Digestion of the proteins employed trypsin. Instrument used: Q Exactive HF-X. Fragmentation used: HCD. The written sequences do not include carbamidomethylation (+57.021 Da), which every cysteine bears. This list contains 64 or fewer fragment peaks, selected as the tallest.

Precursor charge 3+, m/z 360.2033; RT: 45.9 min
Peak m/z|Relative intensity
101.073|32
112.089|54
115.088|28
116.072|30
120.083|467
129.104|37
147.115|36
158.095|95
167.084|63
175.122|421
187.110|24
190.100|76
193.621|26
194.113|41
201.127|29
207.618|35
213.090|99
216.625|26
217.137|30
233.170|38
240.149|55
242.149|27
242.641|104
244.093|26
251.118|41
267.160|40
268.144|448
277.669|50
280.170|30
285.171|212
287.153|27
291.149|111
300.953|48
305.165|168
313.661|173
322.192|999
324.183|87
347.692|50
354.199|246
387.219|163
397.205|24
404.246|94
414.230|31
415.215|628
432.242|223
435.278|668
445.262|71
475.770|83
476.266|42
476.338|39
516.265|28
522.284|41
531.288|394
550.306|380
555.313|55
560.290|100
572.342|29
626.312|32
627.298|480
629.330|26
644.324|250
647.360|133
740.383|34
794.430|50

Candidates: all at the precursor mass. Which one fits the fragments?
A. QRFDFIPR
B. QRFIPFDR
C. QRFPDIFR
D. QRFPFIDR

Select C (QRFPDIFR).

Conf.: 99%
Identified fragments: 101.07 [a1], 112.09 [imm R-NH3], 120.08 [imm F], 158.10 [y1-NH3], 175.12 [y1], 207.62 [b3-H2O++], 213.09 [internal PD], 216.63 [b3++], 267.16 [b2-H2O], 268.14 [b2-NH3], 285.17 [b2], 305.17 [y2-NH3], 313.66 [b5-H2O++], 322.19 [y2], 324.18 [y5++], 354.20 [precursor-H2O+++], 404.25 [a3], 414.23 [b3-H2O], 415.22 [b3-NH3], 432.24 [b3], 435.28 [y3], 475.77 [y7++], 516.27 [internal RFPD], 550.31 [y4], 626.31 [b5-H2O], 627.30 [b5-NH3], 644.32 [b5], 647.36 [y5], 740.38 [b6-NH3], 794.43 [y6]